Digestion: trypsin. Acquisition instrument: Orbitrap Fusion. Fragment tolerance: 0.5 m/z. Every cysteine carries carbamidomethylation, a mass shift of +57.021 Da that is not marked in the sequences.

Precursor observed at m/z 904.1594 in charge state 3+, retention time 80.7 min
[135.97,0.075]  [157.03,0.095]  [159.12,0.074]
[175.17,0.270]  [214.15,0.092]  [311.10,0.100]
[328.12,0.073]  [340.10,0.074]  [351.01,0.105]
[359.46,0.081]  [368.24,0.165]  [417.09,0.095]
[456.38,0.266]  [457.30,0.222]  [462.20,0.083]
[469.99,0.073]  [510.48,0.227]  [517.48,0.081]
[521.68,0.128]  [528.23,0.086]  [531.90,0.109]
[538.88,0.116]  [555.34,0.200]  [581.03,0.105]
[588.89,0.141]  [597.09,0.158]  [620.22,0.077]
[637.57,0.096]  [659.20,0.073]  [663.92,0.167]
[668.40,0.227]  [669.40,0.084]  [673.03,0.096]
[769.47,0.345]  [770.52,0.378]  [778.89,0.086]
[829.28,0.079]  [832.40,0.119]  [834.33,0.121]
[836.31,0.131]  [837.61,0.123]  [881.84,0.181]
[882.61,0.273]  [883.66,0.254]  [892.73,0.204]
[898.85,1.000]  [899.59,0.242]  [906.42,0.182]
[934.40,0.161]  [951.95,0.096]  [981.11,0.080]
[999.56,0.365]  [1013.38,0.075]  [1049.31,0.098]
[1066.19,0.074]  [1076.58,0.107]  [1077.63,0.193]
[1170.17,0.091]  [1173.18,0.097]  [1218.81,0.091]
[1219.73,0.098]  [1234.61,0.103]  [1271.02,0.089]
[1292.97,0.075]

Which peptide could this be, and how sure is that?
QAADNDVHVVGVSSLAAGHLTLVPALR
Probability: 0.99

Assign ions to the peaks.
y1-H2O 157.03
y1 175.17
b4-H2O 368.24
y4 456.38
y9(2+) 510.48
y10(2+) 538.88
y5 555.34
y6 668.40
y6 iso1 669.40
y7 769.47
b8-NH3 834.33
b18-H2O(2+) 837.61
y8 882.61
y20(2+) 999.56
y10 1076.58
y12 1218.81